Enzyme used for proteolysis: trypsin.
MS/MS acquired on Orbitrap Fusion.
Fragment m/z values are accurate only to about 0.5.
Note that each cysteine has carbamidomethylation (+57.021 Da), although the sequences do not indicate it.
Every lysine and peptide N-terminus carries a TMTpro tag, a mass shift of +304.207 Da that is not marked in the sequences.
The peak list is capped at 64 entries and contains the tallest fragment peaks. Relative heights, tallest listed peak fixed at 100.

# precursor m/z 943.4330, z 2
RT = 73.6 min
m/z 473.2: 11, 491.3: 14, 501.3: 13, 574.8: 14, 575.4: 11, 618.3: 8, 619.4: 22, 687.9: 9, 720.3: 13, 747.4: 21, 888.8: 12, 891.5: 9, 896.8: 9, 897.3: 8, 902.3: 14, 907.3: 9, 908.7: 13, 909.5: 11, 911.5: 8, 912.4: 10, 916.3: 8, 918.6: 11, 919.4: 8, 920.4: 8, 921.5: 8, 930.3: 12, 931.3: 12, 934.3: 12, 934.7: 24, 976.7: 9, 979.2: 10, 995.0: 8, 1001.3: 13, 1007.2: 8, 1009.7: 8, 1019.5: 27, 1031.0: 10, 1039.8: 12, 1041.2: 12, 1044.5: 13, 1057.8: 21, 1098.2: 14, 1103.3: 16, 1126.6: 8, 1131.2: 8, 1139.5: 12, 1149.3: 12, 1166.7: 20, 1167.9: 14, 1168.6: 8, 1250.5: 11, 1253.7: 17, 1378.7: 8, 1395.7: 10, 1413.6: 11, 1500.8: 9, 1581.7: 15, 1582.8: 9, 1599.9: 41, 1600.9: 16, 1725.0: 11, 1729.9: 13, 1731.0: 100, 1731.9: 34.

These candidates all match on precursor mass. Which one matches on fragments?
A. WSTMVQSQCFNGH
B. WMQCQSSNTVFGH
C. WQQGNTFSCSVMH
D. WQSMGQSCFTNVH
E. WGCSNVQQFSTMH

Choose C, WQQGNTFSCSVMH. How many b and y ions match? 4 for A, 4 for B, 15 for C, 4 for D and 5 for E.

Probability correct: 99%
Explained peaks: 473.2 (y4), 720.3 (y6), 1139.5 (y10), 491.3 (b1), 619.4 (b2), 747.4 (b3), 918.6 (b5), 1019.5 (b6), 1166.7 (b7), 1253.7 (b8), 1413.6 (b9), 1500.8 (b10), 1599.9 (b11), 1731.0 (b12), 1250.5 (y11-NH3), 1581.7 (b11-H2O), 1395.7 (y12 or b9-H2O), 934.7 (prec-H2O++), 919.4 (b5 iso1), 1582.8 (b11-H2O iso1), 1600.9 (b11 iso1), 1731.9 (b12 iso1)